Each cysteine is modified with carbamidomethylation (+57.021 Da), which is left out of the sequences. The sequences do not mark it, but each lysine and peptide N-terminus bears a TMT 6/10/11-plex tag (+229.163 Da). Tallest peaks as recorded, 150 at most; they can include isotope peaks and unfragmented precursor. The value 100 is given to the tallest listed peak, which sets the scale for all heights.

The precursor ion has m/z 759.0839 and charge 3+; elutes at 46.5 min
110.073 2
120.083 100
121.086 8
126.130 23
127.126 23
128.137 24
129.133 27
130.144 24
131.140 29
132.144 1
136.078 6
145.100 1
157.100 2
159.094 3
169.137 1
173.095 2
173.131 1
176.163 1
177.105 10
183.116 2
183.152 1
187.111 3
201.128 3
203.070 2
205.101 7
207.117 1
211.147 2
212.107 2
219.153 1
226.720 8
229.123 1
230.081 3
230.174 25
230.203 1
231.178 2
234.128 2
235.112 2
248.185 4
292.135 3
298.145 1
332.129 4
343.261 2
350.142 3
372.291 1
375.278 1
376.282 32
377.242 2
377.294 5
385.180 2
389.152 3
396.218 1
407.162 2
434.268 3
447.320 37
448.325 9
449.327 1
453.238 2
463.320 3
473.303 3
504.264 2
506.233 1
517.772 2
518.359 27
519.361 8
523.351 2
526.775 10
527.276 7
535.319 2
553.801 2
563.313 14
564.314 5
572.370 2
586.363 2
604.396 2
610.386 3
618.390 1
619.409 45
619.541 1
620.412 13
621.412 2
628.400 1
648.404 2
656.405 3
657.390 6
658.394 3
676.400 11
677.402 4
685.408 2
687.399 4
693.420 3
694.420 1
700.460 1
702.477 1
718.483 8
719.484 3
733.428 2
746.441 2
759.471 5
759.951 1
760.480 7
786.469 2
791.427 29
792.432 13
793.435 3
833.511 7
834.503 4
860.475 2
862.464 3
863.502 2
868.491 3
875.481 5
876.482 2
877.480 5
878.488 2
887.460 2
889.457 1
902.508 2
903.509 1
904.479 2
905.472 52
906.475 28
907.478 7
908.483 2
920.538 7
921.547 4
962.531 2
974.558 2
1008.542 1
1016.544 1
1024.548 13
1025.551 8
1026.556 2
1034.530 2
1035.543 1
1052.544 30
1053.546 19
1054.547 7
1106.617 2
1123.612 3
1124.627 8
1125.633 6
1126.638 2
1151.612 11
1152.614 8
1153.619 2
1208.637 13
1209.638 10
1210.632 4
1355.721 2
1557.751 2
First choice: FGELDNFVGFSDVTAAK
Chance of being right: 99%
PTMs: only the fixed ones | Chemical formula: C99[13C]8H161N21[15N]2O31 | Calculated monoisotopic mass: 2274.1938 Da | Precursor mass error: +15.8 ppm | Matched intensity: 83% | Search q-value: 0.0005 | Cleavage: one end was not made by the enzyme
Fragment ions:
mz,ion
120.083,imm(F)
905.472,b(6)
619.409,y(4)
447.320,y(2)
376.282,y(1)
1052.544,b(7)
131.140,reporter
791.427,b(5)
906.475,b(6) isotope
518.359,y(3)
129.133,reporter
230.174,intact tag
130.144,reporter
128.137,reporter
126.130,reporter
127.126,reporter
1053.546,b(7) isotope
563.313,b(3)
1208.637,b(9)
620.412,y(4) isotope
792.432,b(5) isotope
1024.548,a(7)
676.400,b(4)
1151.612,b(8)
1209.638,b(9) isotope
177.105,internal GF-CO
448.325,y(2) isotope
1124.627,y(9)
121.086,imm(F) isotope
718.483,y(5)
1025.551,a(7) isotope
1152.614,b(8) isotope
519.361,y(3) isotope
907.478,b(6) 2nd isotope
920.538,y(7)
205.101,internal GF
1054.547,b(7) 2nd isotope
833.511,y(6)
1125.633,y(9) isotope
877.480,a(6)
564.314,b(3) isotope
921.547,y(7) isotope
677.402,b(4) isotope
834.503,y(6) isotope
332.129,internal FSD-H2O
1210.632,b(9) 2nd isotope
230.081,internal DN
719.484,y(5) isotope
1123.612,a(8)
292.135,internal GFS
201.128,internal VT
434.268,b(2)
793.435,b(5) 2nd isotope
350.142,internal FSD
183.116,internal VT-H2O
203.070,internal SD
621.412,y(4) 2nd isotope
231.178,intact tag isotope
1026.556,a(7) 2nd isotope
377.242,b(1)
1034.530,b(7)-H2O
1106.617,y(9)-H2O
407.162,internal GFSD
1153.619,b(8) 2nd isotope
887.460,b(6)-H2O
1126.638,y(9) 2nd isotope
173.095,internal TA
235.112,internal FS
908.483,b(6) 3rd isotope
157.100,internal VG
648.404,a(4)
878.488,a(6) isotope
535.319,a(3)
1035.543,b(7)-H2O isotope
229.123,internal LD
132.144,reporter isotope
145.100,internal TA-CO
173.131,internal VT-CO
207.117,internal FS-CO
449.327,y(2) 2nd isotope

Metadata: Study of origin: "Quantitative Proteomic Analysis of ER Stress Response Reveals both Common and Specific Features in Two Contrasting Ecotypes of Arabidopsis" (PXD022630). The material is from Arabidopsis thaliana. Sample details: material: whole seedlings. Peptides were generated by digestion with trypsin. Fragmentation by HCD; spectra measured on Q Exactive.